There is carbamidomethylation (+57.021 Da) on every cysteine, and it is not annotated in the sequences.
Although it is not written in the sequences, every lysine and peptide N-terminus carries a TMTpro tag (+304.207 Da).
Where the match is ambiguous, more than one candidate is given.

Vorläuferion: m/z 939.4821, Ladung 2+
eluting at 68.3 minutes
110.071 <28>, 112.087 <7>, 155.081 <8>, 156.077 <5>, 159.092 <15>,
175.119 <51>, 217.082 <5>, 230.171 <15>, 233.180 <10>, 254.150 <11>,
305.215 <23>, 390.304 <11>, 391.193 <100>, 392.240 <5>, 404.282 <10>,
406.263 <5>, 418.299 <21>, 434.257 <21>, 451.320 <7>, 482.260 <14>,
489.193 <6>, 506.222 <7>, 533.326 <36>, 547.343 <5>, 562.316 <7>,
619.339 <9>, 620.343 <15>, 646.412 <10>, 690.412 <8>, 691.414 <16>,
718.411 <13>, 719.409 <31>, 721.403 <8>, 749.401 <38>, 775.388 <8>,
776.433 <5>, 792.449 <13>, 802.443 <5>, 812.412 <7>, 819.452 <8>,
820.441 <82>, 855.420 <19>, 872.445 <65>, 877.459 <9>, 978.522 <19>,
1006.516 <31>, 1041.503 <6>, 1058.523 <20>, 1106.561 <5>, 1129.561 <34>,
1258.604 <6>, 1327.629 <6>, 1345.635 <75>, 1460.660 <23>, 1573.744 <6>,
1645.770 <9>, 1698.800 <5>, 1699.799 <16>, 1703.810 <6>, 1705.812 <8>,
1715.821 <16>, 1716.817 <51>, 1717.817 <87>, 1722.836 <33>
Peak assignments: 391.193 is y3; 820.441 is b5; 1345.635 is y12; 872.445 is y8; 175.119 is y1; 749.401 is b4; 533.326 is b2; 1129.561 is y10; 1006.516 is b6; 1460.660 is y13; 305.215 is intact tag; 418.299 is b1; 1058.523 is y9; 978.522 is a6; 855.420 is y8-17; 159.092 is imm W; 482.260 is internal PGVLD; 254.150 is internal PGV; 390.304 is a1; 721.403 is a4; 155.081 is internal PG; 775.388 is y7; 506.222 is y4; 112.087 is imm R-17; 489.193 is y4-17; 1327.629 is y12-18; 1258.604 is y11; 1041.503 is y9-17; 217.082 is internal SE
Peptide: LDSEAWPGVLDSER [0.99]
Theoretical neutral mass: 1876.9491 Da
Intensity explained: 60%
Backbone bonds with an ion: 10 of 13
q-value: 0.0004
Taxon: Homo sapiens
Measured neutral mass: 1876.950 Da

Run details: Source organism: Homo sapiens. Experimental condition: material: cells. The proteins had been digested by trypsin. Tandem mass spectra were obtained by HCD.